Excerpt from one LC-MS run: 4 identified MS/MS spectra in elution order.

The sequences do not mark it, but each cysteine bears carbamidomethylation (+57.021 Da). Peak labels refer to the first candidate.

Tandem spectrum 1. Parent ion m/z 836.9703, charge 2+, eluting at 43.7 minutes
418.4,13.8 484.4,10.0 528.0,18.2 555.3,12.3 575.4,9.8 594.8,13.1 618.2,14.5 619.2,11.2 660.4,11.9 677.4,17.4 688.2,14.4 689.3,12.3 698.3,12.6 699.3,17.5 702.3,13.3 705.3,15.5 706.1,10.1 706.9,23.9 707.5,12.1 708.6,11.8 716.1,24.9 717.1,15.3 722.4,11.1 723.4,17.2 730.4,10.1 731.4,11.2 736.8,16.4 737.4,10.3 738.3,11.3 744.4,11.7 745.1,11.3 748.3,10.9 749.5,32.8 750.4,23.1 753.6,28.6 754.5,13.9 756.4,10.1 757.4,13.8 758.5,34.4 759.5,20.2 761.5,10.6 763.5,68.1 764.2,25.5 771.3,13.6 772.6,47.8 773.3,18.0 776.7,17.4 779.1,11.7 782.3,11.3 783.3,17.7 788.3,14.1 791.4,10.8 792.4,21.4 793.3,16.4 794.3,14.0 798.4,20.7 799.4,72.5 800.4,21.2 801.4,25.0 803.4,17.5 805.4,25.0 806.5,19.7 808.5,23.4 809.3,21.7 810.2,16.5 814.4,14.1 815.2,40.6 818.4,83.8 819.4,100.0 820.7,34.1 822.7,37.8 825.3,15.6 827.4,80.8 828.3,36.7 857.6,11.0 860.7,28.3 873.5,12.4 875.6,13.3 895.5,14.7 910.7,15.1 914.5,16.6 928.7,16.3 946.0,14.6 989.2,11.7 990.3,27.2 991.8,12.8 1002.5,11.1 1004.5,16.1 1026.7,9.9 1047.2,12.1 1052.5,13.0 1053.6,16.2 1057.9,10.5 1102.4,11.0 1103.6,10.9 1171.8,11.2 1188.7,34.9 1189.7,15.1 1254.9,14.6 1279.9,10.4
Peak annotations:
418.4: y4
758.5: y7
873.5: y8
1002.5: y9
1188.7: y11
772.6: y14(2+)
484.4: b4
799.4: b7
914.5: b8
1052.5: b9-H2O
763.5: b14(2+) or y14-H2O(2+)
827.4: p-H2O(2+)
759.5: y7 M+1
800.4: b7 M+1
1189.7: y11 M+1
Top hit: KLLEGEEDRLATGIK picked at isotope +1 (99%)
Elemental formula: C72H126N20O25; Calculated monoisotopic mass: 1670.9203 Da; Explained intensity: 23%; Backbone bonds with an ion: 6 of 14; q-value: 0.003

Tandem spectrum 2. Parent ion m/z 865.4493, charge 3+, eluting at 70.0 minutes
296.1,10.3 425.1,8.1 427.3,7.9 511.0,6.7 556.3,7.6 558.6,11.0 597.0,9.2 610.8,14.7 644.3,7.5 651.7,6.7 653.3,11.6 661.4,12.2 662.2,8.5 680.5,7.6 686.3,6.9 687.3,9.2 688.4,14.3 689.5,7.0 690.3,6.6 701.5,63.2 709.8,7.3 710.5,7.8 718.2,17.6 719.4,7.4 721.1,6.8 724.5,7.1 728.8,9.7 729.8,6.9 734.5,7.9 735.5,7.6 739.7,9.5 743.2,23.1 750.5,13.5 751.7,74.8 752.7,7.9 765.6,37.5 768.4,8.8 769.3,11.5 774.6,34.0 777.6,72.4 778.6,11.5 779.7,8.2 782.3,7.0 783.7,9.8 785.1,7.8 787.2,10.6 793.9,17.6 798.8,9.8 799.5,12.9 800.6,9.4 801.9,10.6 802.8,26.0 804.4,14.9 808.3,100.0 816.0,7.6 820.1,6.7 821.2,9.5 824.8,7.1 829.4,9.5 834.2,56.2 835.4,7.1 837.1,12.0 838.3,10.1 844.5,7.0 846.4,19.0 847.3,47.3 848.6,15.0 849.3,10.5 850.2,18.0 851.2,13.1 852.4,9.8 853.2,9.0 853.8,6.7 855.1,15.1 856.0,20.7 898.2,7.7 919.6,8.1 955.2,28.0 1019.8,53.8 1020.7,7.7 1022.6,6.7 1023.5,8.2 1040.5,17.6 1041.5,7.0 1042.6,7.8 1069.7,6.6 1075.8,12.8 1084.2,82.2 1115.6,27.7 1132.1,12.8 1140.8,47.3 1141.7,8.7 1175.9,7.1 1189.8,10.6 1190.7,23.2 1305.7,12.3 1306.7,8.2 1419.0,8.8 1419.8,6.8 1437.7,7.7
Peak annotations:
804.4: y7
1115.6: y10
728.8: y13(2+)
777.6: y14(2+)
834.2: y15(2+)
898.2: y16(2+)
955.2: y17(2+)
1019.8: y18(2+)
1084.2: y19(2+)
1140.8: y20(2+)
793.9: y21(3+)
427.3: b4
556.3: b5
799.5: b7
1040.5: b9
296.1: b3-H2O
782.3: b7-NH3
1022.6: b9-H2O
1023.5: b9-NH3
1041.5: b9 M+1
Top hit: LTVLEENQIPHGFPTIDM[Oxidation]GPQLK picked at isotope +1 (90%)
Elemental formula: C116H185N29O36S; Calculated monoisotopic mass: 2592.3258 Da; Explained intensity: 31%; Backbone bonds with an ion: 11 of 22; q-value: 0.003

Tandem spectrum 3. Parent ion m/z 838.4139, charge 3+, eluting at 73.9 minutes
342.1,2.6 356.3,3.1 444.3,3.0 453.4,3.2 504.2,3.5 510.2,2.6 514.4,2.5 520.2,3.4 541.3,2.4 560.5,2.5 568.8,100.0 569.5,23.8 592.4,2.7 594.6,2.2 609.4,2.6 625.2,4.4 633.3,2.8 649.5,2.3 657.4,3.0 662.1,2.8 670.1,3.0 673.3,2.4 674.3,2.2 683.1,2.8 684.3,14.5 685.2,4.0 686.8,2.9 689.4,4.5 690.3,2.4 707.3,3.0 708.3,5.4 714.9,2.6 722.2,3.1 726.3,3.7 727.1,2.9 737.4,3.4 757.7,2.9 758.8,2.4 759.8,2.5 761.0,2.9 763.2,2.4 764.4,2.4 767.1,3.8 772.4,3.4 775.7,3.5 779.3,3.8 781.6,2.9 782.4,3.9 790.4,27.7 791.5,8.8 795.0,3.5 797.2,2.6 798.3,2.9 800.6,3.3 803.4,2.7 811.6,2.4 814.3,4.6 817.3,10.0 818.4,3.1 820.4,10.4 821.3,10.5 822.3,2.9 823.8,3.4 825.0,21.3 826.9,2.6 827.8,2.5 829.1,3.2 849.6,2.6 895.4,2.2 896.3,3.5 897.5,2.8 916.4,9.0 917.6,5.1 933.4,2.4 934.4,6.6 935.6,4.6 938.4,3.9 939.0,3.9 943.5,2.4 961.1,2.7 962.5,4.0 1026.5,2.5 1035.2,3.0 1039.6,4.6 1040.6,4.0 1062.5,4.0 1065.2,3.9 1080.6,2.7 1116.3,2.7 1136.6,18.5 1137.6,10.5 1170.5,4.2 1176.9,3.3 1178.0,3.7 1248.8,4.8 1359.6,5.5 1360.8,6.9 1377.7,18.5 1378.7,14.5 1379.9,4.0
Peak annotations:
684.3: y6
1039.6: y9
1136.6: y10
568.8: y10(2+)
790.4: y13(2+)
722.2: b7
934.4: b9
1062.5: b10
1377.7: b12
817.3: b8-H2O
916.4: b9-H2O
685.2: y6 M+1
818.4: b8-H2O M+1
1137.6: y10 M+1
1378.7: b12 M+1
Top hit: MLSASTMLVQWEPPEEPNGQIR (90%)
Elemental formula: C109H173N29O35S2; Calculated monoisotopic mass: 2512.2090 Da; Explained intensity: 43%; Backbone bonds with an ion: 6 of 21

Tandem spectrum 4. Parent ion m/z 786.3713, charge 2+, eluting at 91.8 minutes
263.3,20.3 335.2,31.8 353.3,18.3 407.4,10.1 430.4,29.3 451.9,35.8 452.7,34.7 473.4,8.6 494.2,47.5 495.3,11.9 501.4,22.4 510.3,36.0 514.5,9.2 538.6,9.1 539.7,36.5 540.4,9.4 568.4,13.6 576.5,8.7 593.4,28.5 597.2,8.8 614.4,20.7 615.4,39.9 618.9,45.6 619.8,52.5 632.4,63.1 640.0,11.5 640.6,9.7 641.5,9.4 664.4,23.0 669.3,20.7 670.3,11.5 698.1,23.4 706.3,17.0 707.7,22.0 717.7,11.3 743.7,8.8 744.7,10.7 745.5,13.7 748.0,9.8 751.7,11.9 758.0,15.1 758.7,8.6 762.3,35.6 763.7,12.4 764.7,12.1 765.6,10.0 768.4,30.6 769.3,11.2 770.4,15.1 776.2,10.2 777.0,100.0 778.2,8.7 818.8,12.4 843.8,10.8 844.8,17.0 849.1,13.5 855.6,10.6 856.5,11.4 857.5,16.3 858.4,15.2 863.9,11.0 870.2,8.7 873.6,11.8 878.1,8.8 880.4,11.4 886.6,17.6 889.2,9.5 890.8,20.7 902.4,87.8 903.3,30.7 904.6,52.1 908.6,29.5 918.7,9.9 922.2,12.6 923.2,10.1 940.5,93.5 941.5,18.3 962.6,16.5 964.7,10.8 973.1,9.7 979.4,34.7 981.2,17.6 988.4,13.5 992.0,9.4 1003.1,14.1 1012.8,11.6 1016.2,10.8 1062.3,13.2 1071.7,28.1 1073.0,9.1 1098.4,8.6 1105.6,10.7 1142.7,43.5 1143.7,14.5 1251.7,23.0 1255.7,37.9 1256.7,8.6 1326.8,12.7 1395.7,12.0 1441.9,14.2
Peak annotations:
593.4: y5
664.4: y6
940.5: y8
1071.7: y9
1142.7: y10
501.4: b5
632.4: b6
908.6: b8
979.4: b9
1255.7: b11
1326.8: b12
614.4: b6-H2O
615.4: b6-NH3
473.4: a5
430.4: b4 or y4
777.0: p-H2O(2+)
941.5: y8 M+1
1143.7: y10 M+1
1256.7: b11 M+1
Top hit: SNIDAMFEAYIANL (98%)
Elemental formula: C70H106N16O23S; Calculated monoisotopic mass: 1570.7337 Da; Explained intensity: 32%; Backbone bonds with an ion: 7 of 13

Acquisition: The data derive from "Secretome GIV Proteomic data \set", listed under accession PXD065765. Three biological replicates of infected-cell supernatant were analysed; no uninfected control runs are included. Experimental condition: organism: Grouper iridovirus; grouper (host cells); strain: grouper kidney (GK) cell line; material: culture supernatant (secretome); treatment: Grouper iridovirus infection; dose: MOI 0.1; time: 24 hours post infection; extract: 0.1 µm filtered, 3 kDa concentrated supernatant proteins. Protein digestion was performed with trypsin. Measured on LTQ Orbitrap Velos (CID). Fragment tolerance: 0.5 m/z.